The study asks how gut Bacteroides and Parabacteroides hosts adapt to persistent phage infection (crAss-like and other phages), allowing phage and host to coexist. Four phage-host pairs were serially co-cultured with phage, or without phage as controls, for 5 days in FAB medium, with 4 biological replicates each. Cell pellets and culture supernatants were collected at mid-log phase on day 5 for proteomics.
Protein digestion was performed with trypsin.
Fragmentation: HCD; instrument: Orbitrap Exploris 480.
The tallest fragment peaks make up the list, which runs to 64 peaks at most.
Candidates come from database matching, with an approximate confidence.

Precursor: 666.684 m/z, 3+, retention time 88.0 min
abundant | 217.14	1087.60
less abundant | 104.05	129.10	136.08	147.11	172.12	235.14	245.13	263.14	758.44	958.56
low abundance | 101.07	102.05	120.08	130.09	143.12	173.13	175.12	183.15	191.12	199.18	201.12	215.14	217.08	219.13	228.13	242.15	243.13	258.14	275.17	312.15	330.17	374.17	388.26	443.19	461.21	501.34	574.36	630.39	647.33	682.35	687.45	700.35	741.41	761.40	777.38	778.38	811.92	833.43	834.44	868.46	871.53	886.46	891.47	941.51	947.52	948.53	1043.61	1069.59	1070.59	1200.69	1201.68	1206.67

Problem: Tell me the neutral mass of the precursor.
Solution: 1997.030 Da, which is the difference m/z − 1.00728 multiplied by 3.

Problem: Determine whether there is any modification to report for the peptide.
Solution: Nope.

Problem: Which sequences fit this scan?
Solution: VYLTDAEYNELIEAVKK
P(correct): 99%

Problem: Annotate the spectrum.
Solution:
102.05: E immonium
129.10: y1-H2O
130.09: y1-NH3
136.08: Y immonium
147.11: y1
235.14: a2
245.13: b2-H2O
263.14: b2
312.15: internal LTD-H2O
330.17: internal LTD
574.36: y5
687.45: y6
761.40: y13^2
811.92: y14^2
868.46: y15^2
1043.61: y9
1206.67: y10

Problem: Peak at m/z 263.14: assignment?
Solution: mz=263.14; ion=b2; description=the first 2 residues (VY), charge 1+

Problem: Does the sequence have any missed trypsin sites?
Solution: The chain stayed uncut after K16, which makes 1.

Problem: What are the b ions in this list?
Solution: b2.

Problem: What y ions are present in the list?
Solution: y1, y5, y6, y9, y10, y13, y14 and y15.